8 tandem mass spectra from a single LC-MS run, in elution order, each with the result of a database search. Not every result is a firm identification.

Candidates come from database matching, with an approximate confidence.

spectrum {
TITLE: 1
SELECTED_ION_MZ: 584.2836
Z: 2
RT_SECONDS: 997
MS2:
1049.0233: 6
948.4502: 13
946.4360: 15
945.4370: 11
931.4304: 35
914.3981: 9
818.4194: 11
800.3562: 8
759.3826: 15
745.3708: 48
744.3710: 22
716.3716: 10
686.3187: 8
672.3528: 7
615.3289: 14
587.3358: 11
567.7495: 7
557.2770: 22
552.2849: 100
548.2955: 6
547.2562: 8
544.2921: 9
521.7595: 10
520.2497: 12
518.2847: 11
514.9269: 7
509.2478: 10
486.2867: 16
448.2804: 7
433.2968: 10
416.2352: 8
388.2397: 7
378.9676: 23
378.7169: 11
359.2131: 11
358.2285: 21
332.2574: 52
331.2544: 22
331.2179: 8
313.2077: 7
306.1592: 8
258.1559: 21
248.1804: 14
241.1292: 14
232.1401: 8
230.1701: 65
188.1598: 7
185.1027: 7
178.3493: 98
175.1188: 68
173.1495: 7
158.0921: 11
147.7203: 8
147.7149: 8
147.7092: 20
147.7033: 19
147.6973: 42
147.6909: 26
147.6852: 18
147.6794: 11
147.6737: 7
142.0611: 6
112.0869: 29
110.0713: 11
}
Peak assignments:
175.1188  y(1)+ +R
359.2131  b(1)+ +(+229.16)-E
416.2352  b(2)+ +G
544.2921  b(3)+ +Q
672.3528  b(4)+ +Q
759.3826  b(5)+ +S
158.0921  y(1)-NH3+
258.1559  y(2)-CH4SO+
331.2179  a(1)+
388.2397  a(2)+
552.2849  precursor-CH4SO++
112.0869  imm R-NH3
230.1701  intact tag
Peptide: (+229.16)-EGQQSSM(+15.99)R (prob. 90%)
Modified residues: a TMT 6/10/11-plex tag on the N-terminus and oxidation on M7; Formula: C42[13C]4H79N14[15N]O18S; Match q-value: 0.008; Neutral mass: 1166.553 Da

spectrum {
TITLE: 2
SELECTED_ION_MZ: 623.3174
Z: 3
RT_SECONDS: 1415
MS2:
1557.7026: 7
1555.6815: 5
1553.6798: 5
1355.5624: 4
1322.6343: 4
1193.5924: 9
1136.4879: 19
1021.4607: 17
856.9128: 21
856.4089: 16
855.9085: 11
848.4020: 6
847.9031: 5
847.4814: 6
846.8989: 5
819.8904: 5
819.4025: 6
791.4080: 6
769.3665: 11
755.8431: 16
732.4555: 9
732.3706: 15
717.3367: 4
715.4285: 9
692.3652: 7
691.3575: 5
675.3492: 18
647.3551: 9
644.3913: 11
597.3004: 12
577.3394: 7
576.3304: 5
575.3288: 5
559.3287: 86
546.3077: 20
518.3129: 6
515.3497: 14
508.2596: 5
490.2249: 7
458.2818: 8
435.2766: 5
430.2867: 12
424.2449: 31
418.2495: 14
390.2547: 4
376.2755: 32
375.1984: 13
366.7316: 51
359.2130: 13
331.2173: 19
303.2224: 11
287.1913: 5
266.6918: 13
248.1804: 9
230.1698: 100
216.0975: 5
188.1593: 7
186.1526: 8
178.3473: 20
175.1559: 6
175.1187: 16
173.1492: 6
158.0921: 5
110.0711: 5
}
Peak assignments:
376.2755  y(1)+ +K(+229.16)
266.6918  y(2)++ +R
732.4555  y(4)+ +AE
366.7316  y(4)++
847.4814  y(5)+ +D
424.2449  y(5)++
1193.5924  y(9)+
597.3004  y(9)++
1322.6343  y(10)+ +E
769.3665  y(12)++ +SQ
331.2173  b(1)+ +(+229.16)-T
418.2495  b(2)+ +S
546.3077  b(3)+ +Q
675.3492  b(4)+ +E
732.3706  b(5)+ +G
819.4025  b(6)+ +S
1021.4607  b(8)+ +SD
1136.4879  b(9)+ +D
515.3497  y(2)-NH3+
644.3913  y(3)-NH3+
715.4285  y(4)-NH3+
717.3367  y(11)-NH3++
303.2224  a(1)+
390.2547  a(2)+
518.3129  a(3)+
647.3551  a(4)+
791.4080  a(6)+
216.0975  int. SQ
230.1698  intact tag
Peptide: (+229.16)-TSQEGSSDDAERK(+229.16) (prob. 99%)
Modified residues: a TMT 6/10/11-plex tag on the N-terminus and a TMT 6/10/11-plex tag on K13; Formula: C69[13C]8H128N20[15N]2O31; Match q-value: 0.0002; Protein: Transcriptional regulator ATRX (ATRX, P46100); Neutral mass: 1866.930 Da

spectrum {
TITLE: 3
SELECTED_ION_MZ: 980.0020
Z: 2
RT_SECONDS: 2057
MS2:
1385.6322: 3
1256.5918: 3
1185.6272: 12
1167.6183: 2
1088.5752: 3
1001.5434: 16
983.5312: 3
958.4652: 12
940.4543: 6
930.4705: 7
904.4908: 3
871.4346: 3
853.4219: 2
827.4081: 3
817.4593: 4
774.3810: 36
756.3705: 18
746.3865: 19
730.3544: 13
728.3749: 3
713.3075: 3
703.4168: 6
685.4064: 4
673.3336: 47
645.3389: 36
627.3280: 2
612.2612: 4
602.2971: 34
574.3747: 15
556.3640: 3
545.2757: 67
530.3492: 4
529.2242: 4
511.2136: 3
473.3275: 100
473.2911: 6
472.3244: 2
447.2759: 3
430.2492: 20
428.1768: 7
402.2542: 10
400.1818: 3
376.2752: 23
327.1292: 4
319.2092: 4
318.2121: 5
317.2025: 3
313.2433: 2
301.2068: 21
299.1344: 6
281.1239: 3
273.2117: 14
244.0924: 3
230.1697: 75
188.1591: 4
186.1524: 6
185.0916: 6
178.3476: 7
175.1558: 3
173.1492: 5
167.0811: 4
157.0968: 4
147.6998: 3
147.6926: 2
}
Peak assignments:
376.2752  y(1)+ +K(+229.16)
473.3275  y(2)+ +P
574.3747  y(3)+ +T
703.4168  y(4)+ +E
817.4593  y(5)+ +N
904.4908  y(6)+ +S
1001.5434  y(7)+ +P
1088.5752  y(8)+ +S
1185.6272  y(9)+ +P
301.2068  b(1)+ +(+229.16)-A
430.2492  b(2)+ +E
545.2757  b(3)+ +D
602.2971  b(4)+ +G
673.3336  b(5)+ +A
774.3810  b(6)+ +T
871.4346  b(7)+ +P
958.4652  b(8)+ +S
1256.5918  b(11)+ +PSN
1385.6322  b(12)+ +E
556.3640  y(3)-H2O+
685.4064  y(4)-H2O+
983.5312  y(7)-H2O+
1167.6183  y(9)-H2O+
756.3705  b(6)-H2O+
853.4219  b(7)-H2O+
940.4543  b(8)-H2O+
273.2117  a(1)+
402.2542  a(2)+
645.3389  a(5)+
746.3865  a(6)+
930.4705  a(8)+
157.0968  int. PS-CO
167.0811  int. PS-H2O
185.0916  int. PS
244.0924  int. NE
281.1239  int. PSN-H2O
299.1344  int. PSN
428.1768  int. PSNE
529.2242  int. PSNET
612.2612  int. PSPSNE
230.1697  intact tag
Peptide: (+229.16)-AEDGATPSPSNETPK(+229.16) (prob. 99%)
Modified residues: a TMT 6/10/11-plex tag on the N-terminus and a TMT 6/10/11-plex tag on K15; Formula: C77[13C]8H137N19[15N]2O31; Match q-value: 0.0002; Protein: Myristoylated alanine-rich C-kinase substrate (MARCKS, P29966); Neutral mass: 1957.989 Da

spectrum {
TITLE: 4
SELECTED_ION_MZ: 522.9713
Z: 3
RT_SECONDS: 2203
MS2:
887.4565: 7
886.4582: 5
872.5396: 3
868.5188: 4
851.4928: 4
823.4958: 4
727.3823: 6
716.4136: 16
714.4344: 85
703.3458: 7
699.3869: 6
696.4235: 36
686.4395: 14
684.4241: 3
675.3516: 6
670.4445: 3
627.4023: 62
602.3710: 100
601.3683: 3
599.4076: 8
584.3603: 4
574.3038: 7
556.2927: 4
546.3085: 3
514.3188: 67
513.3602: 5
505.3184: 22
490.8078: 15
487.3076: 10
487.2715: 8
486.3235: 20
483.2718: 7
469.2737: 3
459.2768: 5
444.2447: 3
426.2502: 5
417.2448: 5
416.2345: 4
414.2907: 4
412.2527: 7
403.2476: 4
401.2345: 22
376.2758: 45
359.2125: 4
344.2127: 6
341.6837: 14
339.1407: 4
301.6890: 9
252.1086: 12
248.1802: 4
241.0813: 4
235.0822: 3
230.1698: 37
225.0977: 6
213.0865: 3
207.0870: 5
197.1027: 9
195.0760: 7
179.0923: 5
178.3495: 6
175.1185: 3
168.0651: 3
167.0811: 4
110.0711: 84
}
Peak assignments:
376.2758  y(1)+ +K(+229.16)
505.3184  y(2)+ +E
602.3710  y(3)+ +P
301.6890  y(3)++
716.4136  y(4)+ +N
344.2127  b(1)+ +(+229.16)-N
401.2345  b(2)+ +G
514.3188  b(3)+ +L
627.4023  b(4)+ +L
714.4344  b(5)+ +S
851.4928  b(6)+ +H
426.2502  b(6)++
483.2718  b(7)++ +N
487.3076  y(2)-H2O+
584.3603  y(3)-H2O+
699.3869  y(4)-NH3+
696.4235  b(5)-H2O+
417.2448  b(6)-H2O++
486.3235  a(3)+
599.4076  a(4)+
686.4395  a(5)+
823.4958  a(6)+
197.1027  int. SH-CO
207.0870  int. SH-H2O
225.0977  int. SH
252.1086  int. HN
339.1407  int. SHN
110.0711  imm H
230.1698  intact tag
Peptide: (+229.16)-NGLLSHNPEK(+229.16) (prob. 99%)
Modified residues: a TMT 6/10/11-plex tag on the N-terminus and a TMT 6/10/11-plex tag on K10; Formula: C63[13C]8H117N17[15N]2O20; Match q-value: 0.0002; Protein: 55 kDa erythrocyte membrane protein (Mpp1, P70290); Neutral mass: 1565.892 Da

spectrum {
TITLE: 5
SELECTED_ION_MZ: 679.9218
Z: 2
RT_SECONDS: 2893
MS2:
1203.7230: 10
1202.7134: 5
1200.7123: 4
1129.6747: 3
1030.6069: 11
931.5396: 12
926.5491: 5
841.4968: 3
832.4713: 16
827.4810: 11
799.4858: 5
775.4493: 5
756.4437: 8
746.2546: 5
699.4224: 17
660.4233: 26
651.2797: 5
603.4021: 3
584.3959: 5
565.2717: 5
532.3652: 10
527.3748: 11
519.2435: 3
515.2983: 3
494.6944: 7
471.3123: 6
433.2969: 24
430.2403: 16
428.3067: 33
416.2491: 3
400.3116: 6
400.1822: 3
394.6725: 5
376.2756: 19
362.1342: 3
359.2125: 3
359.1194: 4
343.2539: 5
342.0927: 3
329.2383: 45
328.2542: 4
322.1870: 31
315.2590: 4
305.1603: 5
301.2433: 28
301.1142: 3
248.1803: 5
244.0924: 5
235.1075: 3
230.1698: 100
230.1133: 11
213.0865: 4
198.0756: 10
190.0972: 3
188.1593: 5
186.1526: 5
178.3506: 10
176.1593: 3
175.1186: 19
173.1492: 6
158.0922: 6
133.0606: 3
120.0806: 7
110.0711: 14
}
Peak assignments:
175.1186  y(1)+ +R
343.2539  b(1)+ +(+229.16)-L
471.3123  b(2)+ +Q
584.3959  b(3)+ +L
827.4810  b(5)+ +EN
158.0922  y(1)-NH3+
315.2590  a(1)+
799.4858  a(5)+
230.1698  intact tag
Peptide: (+229.16)-LQLENK(+229.16)R (prob. 45%); alternatively (+229.16)-IQIQEAAK(+229.16) (prob. 20%)
More than one sequence is compatible with the scan.
Neutral mass: 1357.829 Da

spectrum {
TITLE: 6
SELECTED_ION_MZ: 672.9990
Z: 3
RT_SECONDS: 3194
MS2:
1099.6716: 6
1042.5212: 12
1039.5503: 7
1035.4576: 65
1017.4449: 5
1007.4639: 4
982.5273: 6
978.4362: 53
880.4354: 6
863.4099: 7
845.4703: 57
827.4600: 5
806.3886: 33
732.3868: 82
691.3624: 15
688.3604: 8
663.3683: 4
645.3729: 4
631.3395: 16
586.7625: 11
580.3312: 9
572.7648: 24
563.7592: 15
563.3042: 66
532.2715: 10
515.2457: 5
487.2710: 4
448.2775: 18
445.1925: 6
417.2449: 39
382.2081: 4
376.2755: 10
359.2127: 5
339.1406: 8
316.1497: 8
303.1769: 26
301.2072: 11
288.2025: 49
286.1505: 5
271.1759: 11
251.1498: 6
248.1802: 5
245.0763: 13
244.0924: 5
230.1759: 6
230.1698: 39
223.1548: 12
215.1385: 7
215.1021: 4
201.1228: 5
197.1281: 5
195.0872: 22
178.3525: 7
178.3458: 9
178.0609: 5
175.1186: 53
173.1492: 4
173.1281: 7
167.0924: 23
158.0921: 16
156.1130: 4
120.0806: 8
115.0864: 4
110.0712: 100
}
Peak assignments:
175.1186  y(1)+ +R
288.2025  y(2)+ +L
417.2449  y(3)+ +E
532.2715  y(4)+ +D
631.3395  y(5)+ +V
732.3868  y(6)+ +T
845.4703  y(7)+ +I
982.5273  y(8)+ +H
1039.5503  y(9)+ +G
301.2072  b(1)+ +(+229.16)-A
448.2775  b(2)+ +F
563.3042  b(3)+ +D
691.3624  b(4)+ +Q
806.3886  b(5)+ +D
863.4099  b(6)+ +G
978.4362  b(7)+ +D
1035.4576  b(8)+ +G
586.7625  b(9)++ +H
158.0921  y(1)-NH3+
271.1759  y(2)-NH3+
515.2457  y(4)-NH3+
827.4600  y(7)-H2O+
1017.4449  b(8)-H2O+
663.3683  a(4)+
1007.4639  a(8)+
167.0924  int. GH-CO
173.1281  int. TV-CO
195.0872  int. GH
197.1281  int. IT-H2O
201.1228  int. TV
215.1021  int. VD
215.1385  int. IT
223.1548  int. HI-CO
244.0924  int. DQ
245.0763  int. DE
251.1498  int. HI
316.1497  int. TVD
445.1925  int. TVDE
110.0712  imm H
120.0806  imm F
230.1698  intact tag
Peptide: (+229.16)-AFDQDGDGHITVDELR (prob. 99%)
Modified residues: a TMT 6/10/11-plex tag on the N-terminus; Formula: C83[13C]4H134N23[15N]O31; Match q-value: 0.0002; Protein: Calmodulin-like protein 5 (CALML5, Q9NZT1); Neutral mass: 2015.975 Da

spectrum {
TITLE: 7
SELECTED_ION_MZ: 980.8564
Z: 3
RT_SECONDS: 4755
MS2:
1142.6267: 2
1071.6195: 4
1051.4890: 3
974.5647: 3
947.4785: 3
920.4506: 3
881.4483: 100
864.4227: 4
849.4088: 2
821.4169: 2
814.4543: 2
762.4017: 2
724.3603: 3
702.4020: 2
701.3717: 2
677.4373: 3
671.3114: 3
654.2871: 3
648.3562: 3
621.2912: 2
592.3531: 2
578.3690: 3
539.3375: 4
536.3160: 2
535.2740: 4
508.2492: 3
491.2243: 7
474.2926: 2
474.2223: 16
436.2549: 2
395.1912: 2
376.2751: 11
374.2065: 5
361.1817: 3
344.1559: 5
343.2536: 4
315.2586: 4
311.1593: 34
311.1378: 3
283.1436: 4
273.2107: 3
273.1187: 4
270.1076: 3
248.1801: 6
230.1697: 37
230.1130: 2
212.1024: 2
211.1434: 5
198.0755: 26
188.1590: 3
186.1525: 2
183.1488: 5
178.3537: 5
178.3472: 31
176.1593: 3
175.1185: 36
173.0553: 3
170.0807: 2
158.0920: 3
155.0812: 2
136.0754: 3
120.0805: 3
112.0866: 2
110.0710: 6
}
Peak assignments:
376.2751  y(1)+ +K(+229.16)
539.3375  y(2)+ +Y
702.4020  y(3)+ +Y
1142.6267  y(7)+
343.2536  b(1)+ +(+229.16)-L
474.2926  b(2)+ +M
849.4088  b(5)+ +C(+57.02)TN
920.4506  b(6)+ +A
1051.4890  b(7)+ +M
315.2586  a(1)+
821.4169  a(5)+
136.0754  imm Y
230.1697  intact tag
Peptide: (+229.16)-LMC(+57.02)TNAMIYNK(+229.16)PETIYYK(+229.16) (prob. 90%)
Modified residues: a TMT 6/10/11-plex tag on the N-terminus, carbamidomethylation on C3, a TMT 6/10/11-plex tag on K11 and a TMT 6/10/11-plex tag on K18; Formula: C125[13C]12H217N26[15N]3O35S3; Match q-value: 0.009; Neutral mass: 2939.547 Da

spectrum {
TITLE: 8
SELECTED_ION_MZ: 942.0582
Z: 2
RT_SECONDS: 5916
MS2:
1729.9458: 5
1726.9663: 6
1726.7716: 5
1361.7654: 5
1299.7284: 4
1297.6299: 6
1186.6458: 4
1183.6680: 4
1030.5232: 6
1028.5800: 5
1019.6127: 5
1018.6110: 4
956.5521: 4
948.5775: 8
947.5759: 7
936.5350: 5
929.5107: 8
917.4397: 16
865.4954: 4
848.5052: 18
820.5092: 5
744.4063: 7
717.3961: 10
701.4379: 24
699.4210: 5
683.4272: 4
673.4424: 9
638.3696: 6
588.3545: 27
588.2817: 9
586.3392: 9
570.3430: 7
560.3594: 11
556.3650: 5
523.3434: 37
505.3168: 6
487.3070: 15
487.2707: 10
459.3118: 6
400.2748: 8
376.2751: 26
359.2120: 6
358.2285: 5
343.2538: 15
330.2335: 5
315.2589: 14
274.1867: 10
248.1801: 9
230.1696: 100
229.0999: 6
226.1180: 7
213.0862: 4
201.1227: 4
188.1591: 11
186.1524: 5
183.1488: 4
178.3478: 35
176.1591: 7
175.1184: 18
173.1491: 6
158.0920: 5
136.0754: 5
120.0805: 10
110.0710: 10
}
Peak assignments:
376.2751  y(1)+ +K(+229.16)
523.3434  y(2)+ +F
638.3696  y(3)+ +D
865.4954  y(5)+ +NL
936.5350  y(6)+ +A
343.2538  b(1)+ +(+229.16)-L
400.2748  b(2)+ +G
487.3070  b(3)+ +S
588.3545  b(4)+ +T
701.4379  b(5)+ +I
848.5052  b(6)+ +F
947.5759  b(7)+ +V
1018.6110  b(8)+ +A
570.3430  b(4)-H2O+
683.4272  b(5)-H2O+
315.2589  a(1)+
459.3118  a(3)+
560.3594  a(4)+
673.4424  a(5)+
820.5092  a(6)+
120.0805  imm F
230.1696  intact tag
1019.6127  b(8)+ isotope
Peptide: (+229.16)-LGSTIFVANLDFK(+229.16) (prob. 99%)
Modified residues: a TMT 6/10/11-plex tag on the N-terminus and a TMT 6/10/11-plex tag on K13; Formula: C83[13C]8H145N17[15N]2O23; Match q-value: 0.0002; Neutral mass: 1882.102 Da
Looks chimeric with: (+229.16)-QEVITEVIPMLEVR (2+), giving y(1)+ 175.1184, y(2)+ 274.1867, b(2)+ 487.2707, b(3)+ 586.3392, b(4)+ 699.4210, y(6)+ 744.4063, b(6)+ 929.5107, y(8)+ 956.5521, b(7)+ 1028.5800, y(10)+ 1186.6458, y(11)+ 1299.7284

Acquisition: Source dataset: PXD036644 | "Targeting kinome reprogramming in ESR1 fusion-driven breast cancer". The study's record names Homo sapiens and Mus musculus. Recorded for this sample: material: patient-derived xenograft tumor; clinical group: ER-positive breast cancer; fraction: 05. Digested with trypsin. Spectra from LTQ Orbitrap, fragmentation method HCD.